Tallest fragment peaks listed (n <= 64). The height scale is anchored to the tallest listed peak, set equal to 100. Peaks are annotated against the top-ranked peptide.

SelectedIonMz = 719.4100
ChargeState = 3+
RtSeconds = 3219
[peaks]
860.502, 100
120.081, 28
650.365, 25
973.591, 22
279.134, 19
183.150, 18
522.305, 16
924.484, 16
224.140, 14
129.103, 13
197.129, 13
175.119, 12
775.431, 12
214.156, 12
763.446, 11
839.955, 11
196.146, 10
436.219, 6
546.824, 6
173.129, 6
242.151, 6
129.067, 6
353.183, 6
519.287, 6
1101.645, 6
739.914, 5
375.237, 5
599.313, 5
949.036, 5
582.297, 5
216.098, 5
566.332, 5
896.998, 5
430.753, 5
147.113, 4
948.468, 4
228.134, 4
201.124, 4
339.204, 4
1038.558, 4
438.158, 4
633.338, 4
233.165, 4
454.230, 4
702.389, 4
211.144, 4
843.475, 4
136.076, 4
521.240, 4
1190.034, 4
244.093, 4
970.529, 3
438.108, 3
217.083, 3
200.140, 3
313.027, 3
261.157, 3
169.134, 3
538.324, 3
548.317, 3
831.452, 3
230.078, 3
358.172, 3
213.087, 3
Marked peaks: {"175.119": "y1 +R", "375.237": "y3 +LS", "522.305": "y4 +F", "650.365": "y5 +Q", "763.446": "y6 +L", "860.502": "y7 +P", "430.753": "y7(2+)", "973.591": "y8 +L", "1101.645": "y9 +Q", "242.151": "b2 +QL", "633.338": "y5-NH3", "949.036": "y16-H2O(2+)", "224.140": "b2-H2O", "353.183": "b3-NH3", "454.230": "b4-NH3", "566.332": "b5-H2O", "924.484": "b8-H2O", "1038.558": "b9-NH3", "519.287": "b9-H2O(2+)", "214.156": "a2", "173.129": "internal LS-CO", "183.150": "internal LP-CO", "201.124": "internal LS", "211.144": "internal LP", "339.204": "internal QLP", "120.081": "immonium F"}
Peptide candidates:
- QLQTLKDN[Deamidated]LQLPLQFLSR - medium, 70%
- QLQTLKDNLQLPLQFLSR selected as M+1 - very low, 15%
- QLQ[Deamidated]TLKDNLQLPLQFLSR - very low, 10%
From protein: NPC intracellular cholesterol transporter 1 (NPC1, O15118)
Measured neutral mass: 2155.208 Da

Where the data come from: Species sampled: Homo sapiens. Enzyme used for proteolysis: trypsin. The method of fragmentation was HCD.